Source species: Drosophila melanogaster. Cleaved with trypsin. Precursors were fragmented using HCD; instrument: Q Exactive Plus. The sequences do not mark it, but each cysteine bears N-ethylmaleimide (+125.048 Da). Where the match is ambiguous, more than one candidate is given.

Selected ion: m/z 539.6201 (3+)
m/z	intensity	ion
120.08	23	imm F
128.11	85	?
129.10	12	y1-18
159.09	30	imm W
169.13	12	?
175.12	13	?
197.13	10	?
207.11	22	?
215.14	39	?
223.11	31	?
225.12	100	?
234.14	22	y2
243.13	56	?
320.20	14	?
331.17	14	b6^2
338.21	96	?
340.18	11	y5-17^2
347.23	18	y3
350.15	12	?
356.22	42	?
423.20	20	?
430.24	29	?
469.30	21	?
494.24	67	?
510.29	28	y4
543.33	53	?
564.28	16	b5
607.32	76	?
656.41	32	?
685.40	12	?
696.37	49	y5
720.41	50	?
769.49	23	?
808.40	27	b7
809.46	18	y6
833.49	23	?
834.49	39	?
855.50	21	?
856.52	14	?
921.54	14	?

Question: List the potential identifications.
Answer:
  LPHSEPFLWYISK (very high, 99%)

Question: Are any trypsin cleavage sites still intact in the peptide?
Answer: Zero missed sites.

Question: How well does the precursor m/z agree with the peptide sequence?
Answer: Using the theoretical m/z of 539.6206, one obtains an error of -0.9 ppm.

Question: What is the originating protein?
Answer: Dual E2 ubiquitin-conjugating enzyme/E3 ubiquitin-protein ligase BIRC6 (Bruce, A0A0B4KG50), residues 3105 to 3117.

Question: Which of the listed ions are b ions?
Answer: b5, b6 and b7.